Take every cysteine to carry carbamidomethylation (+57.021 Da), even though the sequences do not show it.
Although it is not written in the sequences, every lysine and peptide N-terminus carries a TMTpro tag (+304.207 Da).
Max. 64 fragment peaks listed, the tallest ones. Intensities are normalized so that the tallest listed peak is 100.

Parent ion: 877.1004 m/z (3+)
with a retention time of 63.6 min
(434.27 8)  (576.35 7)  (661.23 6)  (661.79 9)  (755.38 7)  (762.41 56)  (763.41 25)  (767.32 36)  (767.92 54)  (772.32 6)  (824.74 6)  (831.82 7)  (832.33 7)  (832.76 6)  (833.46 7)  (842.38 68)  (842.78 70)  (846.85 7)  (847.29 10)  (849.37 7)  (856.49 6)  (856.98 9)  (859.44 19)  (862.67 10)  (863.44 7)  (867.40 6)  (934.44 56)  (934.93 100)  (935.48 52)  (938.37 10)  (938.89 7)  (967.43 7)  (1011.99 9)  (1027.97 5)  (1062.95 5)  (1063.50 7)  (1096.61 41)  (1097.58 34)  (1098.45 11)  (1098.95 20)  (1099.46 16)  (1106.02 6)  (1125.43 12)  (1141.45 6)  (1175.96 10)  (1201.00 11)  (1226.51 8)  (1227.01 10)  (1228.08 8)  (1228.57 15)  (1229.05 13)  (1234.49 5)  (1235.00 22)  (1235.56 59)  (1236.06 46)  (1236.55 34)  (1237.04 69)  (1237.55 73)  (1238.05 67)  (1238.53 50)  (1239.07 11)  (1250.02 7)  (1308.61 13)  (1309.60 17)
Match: EAAADSVGCRPDELVFTSSGTR (99%)
PTMs: only the fixed ones
Chemical formula: C103[13C]7H178N30[15N]2O40S
Precursor error: +0.7 ppm
Matched intensity: 29%
Protein: Cysteine desulfurase (KY5_2142, A0A291Q5T6)
Location: 30-51
Order not fixed by the main ion series: A4-D5, V7-R10, P11-D12, L14-V15, T17-T21
Assignments:
- 434.27: b1
- 576.35: b3
- 661.79: y18+++ or b10++
- 755.38: y7
- 762.41: b5
- 763.41: b5 isotope
- 767.32: b12++
- 831.82: b13++
- 849.37: b6
- 934.93: y17++
- 938.37: b15++
- 967.43: y9
- 1011.99: b16++
- 1062.95: y20++
- 1096.61: y10
- 1097.58: y10 isotope
- 1098.95: y21++
- 1228.57: b21++
- 1308.61: y12

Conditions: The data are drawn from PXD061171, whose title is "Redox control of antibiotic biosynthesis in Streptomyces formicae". Organism of origin: Streptomyces formicae. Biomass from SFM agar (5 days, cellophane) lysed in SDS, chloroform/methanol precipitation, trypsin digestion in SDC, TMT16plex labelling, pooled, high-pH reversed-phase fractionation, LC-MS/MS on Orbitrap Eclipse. Sample details: material: whole-cell biomass; medium: SFM agar; time: 5 days growth. Peptides were produced with trypsin as the protease. Which instrument and fragmentation? Orbitrap Eclipse and CID. Fragment tolerance: 0.5 m/z.